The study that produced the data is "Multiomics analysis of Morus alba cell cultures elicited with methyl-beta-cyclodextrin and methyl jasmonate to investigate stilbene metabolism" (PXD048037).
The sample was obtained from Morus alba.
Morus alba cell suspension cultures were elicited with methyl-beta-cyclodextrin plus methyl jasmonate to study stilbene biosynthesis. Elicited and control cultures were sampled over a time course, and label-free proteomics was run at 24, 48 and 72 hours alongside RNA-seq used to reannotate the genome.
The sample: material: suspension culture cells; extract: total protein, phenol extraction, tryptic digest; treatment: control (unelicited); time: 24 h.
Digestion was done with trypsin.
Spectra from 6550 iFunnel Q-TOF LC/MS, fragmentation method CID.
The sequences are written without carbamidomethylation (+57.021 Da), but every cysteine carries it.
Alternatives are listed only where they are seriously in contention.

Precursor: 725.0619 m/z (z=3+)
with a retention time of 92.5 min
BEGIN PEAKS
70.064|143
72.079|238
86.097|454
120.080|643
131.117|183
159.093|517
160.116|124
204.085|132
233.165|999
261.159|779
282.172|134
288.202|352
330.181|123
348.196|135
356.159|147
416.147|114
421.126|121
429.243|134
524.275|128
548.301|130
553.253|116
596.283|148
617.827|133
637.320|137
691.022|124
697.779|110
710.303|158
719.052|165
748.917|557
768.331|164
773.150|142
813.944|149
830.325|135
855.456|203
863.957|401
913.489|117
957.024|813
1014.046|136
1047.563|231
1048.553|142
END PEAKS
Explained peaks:
- y2+, 288.202
- y13++, 748.917
- y15++, 863.957
- y16++, 913.489
- y17++, 957.024
- b2+, 261.159
- b3+, 348.196
- b5+, 548.301
- y15-NH3++, 855.456
- b3-H2O+, 330.181
- b4-H2O+, 429.243
- a2+, 233.165
- precursor-H2O+++, 719.052
- imm(P), 70.064
- imm(V), 72.079
- imm(L/I), 86.097
- imm(F), 120.080
Peptide matches:
1) FLSVTEPELLKDAVDLDIR, 90%
Modified residues: none | Elemental formula: C98H161N23O32 | Calculated monoisotopic mass: 2172.1678 Da | Error: -1.8 ppm | Explained intensity: 64% | Source protein: Heat shock protein 90 (L484_020019, W9SBQ7) | Residues whose order the peaks leave open: F1-L2, P7-D17, I18-R19